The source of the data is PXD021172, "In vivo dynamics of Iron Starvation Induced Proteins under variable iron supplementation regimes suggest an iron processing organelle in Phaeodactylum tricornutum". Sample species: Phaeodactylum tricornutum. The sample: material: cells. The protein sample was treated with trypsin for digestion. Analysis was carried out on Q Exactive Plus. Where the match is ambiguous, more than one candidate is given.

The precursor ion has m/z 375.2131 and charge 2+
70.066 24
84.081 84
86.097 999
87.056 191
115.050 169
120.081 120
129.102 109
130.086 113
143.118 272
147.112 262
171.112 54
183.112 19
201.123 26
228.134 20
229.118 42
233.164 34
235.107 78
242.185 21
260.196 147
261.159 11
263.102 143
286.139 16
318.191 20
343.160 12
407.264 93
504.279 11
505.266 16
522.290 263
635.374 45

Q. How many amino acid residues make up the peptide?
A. A total of 7 residues.

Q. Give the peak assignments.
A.
y1 +K	147.112
y2 +L	260.196
y3 +F	407.264
y4 +D	522.290
y5 +L	635.374
y5²⁺	318.191
b2 +GG	115.050
b3 +L	228.134
b4 +D	343.160
y1-H2O	129.102
y1-NH3	130.086
y2-H2O	242.185
y4-H2O	504.279
y4-NH3	505.266
a2	87.056
int(GL-CO)	143.118
int(GL)	171.112
int(LD-CO)	201.123
int(LD)	229.118
int(FL-CO)	233.164
int(DF-CO)	235.107
int(FL)	261.159
int(DF)	263.102
int(GLD)	286.139
K-NH3 immonium	84.081
L/I immonium	86.097
F immonium	120.081

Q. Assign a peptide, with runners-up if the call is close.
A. GGLDFLK
Confidence: 99%

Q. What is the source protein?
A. Ribulose bisphosphate carboxylase large chain (rbcL, Q9TK52), residues 199 to 205.

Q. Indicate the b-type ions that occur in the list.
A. b2, b3 and b4.

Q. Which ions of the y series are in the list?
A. y1, y2, y3, y4 and y5.

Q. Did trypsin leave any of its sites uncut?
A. The peptide contains none.